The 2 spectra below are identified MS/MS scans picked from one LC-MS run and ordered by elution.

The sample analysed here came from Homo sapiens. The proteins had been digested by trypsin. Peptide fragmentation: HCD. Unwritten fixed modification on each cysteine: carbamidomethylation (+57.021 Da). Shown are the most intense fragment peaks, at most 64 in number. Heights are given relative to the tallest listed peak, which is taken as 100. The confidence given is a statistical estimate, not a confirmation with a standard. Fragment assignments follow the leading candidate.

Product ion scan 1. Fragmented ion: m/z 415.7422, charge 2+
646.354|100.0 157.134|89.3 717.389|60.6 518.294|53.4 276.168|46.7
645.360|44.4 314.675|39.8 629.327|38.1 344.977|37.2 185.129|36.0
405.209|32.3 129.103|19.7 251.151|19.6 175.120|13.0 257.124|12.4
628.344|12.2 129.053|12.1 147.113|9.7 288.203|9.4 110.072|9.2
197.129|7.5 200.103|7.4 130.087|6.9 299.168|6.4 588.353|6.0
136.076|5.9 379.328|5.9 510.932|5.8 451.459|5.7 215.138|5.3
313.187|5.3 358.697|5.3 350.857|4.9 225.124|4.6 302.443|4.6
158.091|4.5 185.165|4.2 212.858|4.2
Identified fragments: 175.120 y1 +R, 276.168 y2 +T, 405.209 y3 +E, 518.294 y4 +L, 646.354 y5 +Q, 717.389 y6 +A, 185.129 b2 +LA, 313.187 b3 +Q, 158.091 y1-NH3, 628.344 y5-H2O, 629.327 y5-NH3, 314.675 y5-H2O 2+, 157.134 a2, 200.103 internal-AQ
Peptide call: LAQLETR
Confidence in the match: firm, 99%
Not ruled out: none found
Molecular formula: C35H63N11O12; Theoretical neutral mass: 829.4658 Da; Protein match: Uncharacterized protein C19orf44 (C19orf44, Q9H6X5); Protein positions: 97-103; Measured neutral mass: 829.470 Da; Stretches of unproven order: none

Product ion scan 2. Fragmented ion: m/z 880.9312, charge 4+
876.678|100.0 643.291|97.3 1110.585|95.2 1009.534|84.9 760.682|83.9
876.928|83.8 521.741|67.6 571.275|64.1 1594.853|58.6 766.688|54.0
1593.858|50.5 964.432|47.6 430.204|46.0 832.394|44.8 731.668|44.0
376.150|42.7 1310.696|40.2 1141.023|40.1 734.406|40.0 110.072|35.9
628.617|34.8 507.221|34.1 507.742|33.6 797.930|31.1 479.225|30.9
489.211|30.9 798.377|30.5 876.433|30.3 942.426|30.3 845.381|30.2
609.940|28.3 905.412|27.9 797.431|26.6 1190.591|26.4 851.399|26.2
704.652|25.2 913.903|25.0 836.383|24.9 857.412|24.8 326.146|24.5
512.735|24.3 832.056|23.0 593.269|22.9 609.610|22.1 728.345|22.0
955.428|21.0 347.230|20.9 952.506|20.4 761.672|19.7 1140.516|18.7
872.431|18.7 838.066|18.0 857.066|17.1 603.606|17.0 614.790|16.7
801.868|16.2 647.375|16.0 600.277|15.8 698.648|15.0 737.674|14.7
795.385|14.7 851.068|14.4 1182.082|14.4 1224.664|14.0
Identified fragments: 347.230 y3 +SLK, 647.375 y6 +NSV, 734.406 y7 +S, 952.506 y9 +AF, 1009.534 y10 +G, 1110.585 y11 +T, 1310.696 y13 +SI, 1593.858 y16 +PSV, 797.431 y16 2+, 1190.591 y24 2+, 430.204 b4, 593.269 b5 +Y, 905.412 b8 +PQS, 521.741 b9 2+ +H, 571.275 b10 2+ +V, 614.790 b11 2+ +S, 801.868 b15 2+, 845.381 b16 2+ +S, 913.903 b17 2+ +H, 609.610 b17 3+, 964.432 b18 2+ +T, 643.291 b18 3+, 704.652 b20 3+ +PS, 737.674 b21 3+ +V, 766.688 b22 3+ +S, 838.066 b24 3+ +IT, 857.066 b25 3+ +G, 1182.082 y24-NH3 2+, 512.735 b9-H2O 2+, 836.383 b16-H2O 2+, 955.428 b18-H2O 2+, 1140.516 b22-H2O 2+, 1141.023 b22-NH3 2+, 876.433 precursor-H2O 4+, 876.678 precursor-NH3 4+, 326.146 internal-SHT, 376.150 internal-DYP, 110.072 H immonium, 609.940 b17 3+ isotope, 797.930 y16 2+ isotope, 876.928 precursor-NH3 4+ isotope, 1594.853 y16 isotope
Peptide call: SRADYPQSHVSSDTASHTPSVSITGAFSNSVSLK
Confidence in the match: firm, 99%
Not ruled out: none found
Molecular formula: C149H234N44O55; Theoretical neutral mass: 3519.6866 Da; Protein match: Uncharacterized protein C19orf44 (C19orf44, Q9H6X5); Protein positions: 294-327; Measured neutral mass: 3519.696 Da; Stretches of unproven order: S1-D4, P6-S8, S12-A15, P19-S20, A26-F27, N29-V31, S32-K34